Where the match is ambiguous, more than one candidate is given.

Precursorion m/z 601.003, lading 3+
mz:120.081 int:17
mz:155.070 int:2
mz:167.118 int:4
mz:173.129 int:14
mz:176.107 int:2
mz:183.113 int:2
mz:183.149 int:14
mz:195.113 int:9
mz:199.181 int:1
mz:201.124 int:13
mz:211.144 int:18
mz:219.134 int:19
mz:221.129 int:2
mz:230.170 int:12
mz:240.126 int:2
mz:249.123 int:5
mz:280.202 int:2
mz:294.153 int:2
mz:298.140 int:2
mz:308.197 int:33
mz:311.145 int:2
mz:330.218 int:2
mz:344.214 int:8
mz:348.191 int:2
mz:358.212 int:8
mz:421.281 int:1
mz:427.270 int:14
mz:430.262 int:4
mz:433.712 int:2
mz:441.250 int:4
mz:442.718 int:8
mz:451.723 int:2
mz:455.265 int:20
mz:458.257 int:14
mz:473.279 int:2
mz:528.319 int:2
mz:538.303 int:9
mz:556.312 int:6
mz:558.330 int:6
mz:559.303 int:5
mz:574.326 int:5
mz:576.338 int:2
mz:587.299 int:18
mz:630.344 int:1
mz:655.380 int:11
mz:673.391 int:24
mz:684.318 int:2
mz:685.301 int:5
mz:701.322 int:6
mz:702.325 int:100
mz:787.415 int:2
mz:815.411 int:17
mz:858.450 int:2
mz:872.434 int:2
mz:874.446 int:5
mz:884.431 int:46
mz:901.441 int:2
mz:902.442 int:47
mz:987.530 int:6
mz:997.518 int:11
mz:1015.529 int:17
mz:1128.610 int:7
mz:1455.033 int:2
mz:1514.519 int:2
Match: [+229.1629]-NNEDISIIPPLFTV
Estimated confidence: secure, 99%
Modifications: a TMT 6/10/11-plex tag on the N-terminus
Monoisotopic mass: 1799.9872 Da
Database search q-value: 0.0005
From protein: Translocon-associated protein subunit delta (SSR4, P51571)
Residues: 121-134
Order not fixed by the main ion series: P10-F12, T13-V14
Fragment matches:
mz:120.081 int:17 immonium F
mz:155.070 int:2 ?
mz:167.118 int:4 internal PP-CO
mz:173.129 int:14 ?
mz:176.107 int:2 ?
mz:183.113 int:2 ?
mz:183.149 int:14 internal IP-CO
mz:195.113 int:9 internal PP
mz:199.181 int:1 ?
mz:201.124 int:13 y2-H2O
mz:211.144 int:18 internal IP
mz:219.134 int:19 y2
mz:221.129 int:2 internal FT-CO
mz:230.170 int:12 cleaved tag
mz:240.126 int:2 ?
mz:249.123 int:5 internal FT
mz:280.202 int:2 ?
mz:294.153 int:2 ?
mz:298.140 int:2 ?
mz:308.197 int:33 internal IPP
mz:311.145 int:2 ?
mz:330.218 int:2 ?
mz:344.214 int:8 b1
mz:348.191 int:2 y3-H2O
mz:358.212 int:8 internal PLF
mz:421.281 int:1 internal IIPP
mz:427.270 int:14 ?
mz:430.262 int:4 a2
mz:433.712 int:2 ?
mz:441.250 int:4 ?
mz:442.718 int:8 ?
mz:451.723 int:2 ?
mz:455.265 int:20 internal PPLF
mz:458.257 int:14 b2
mz:473.279 int:2 ?
mz:528.319 int:2 ?
mz:538.303 int:9 ?
mz:556.312 int:6 internal PPLFT
mz:558.330 int:6 y5-H2O
mz:559.303 int:5 a3
mz:574.326 int:5 ?
mz:576.338 int:2 y5
mz:587.299 int:18 b3
mz:630.344 int:1 ?
mz:655.380 int:11 y6-H2O
mz:673.391 int:24 y6
mz:684.318 int:2 b4-H2O
mz:685.301 int:5 b4-NH3
mz:701.322 int:6 ?
mz:702.325 int:100 b4
mz:787.415 int:2 a5
mz:815.411 int:17 b5
mz:858.450 int:2 ?
mz:872.434 int:2 ?
mz:874.446 int:5 a6
mz:884.431 int:46 b6-H2O
mz:901.441 int:2 ?
mz:902.442 int:47 b6
mz:987.530 int:6 a7
mz:997.518 int:11 b7-H2O
mz:1015.529 int:17 b7
mz:1128.610 int:7 b8
mz:1455.033 int:2 ?
mz:1514.519 int:2 ?

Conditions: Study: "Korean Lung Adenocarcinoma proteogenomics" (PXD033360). Sample source (organism): Homo sapiens. Sample details: material: lung tissue; clinical group: never-smoker lung adenocarcinoma without EGFR or ALK alteration; extract: tryptic peptides, high-pH reversed-phase fraction, global proteome; fraction: 21. The proteins had been digested by trypsin. MS/MS on Q Exactive, fragmentation by HCD.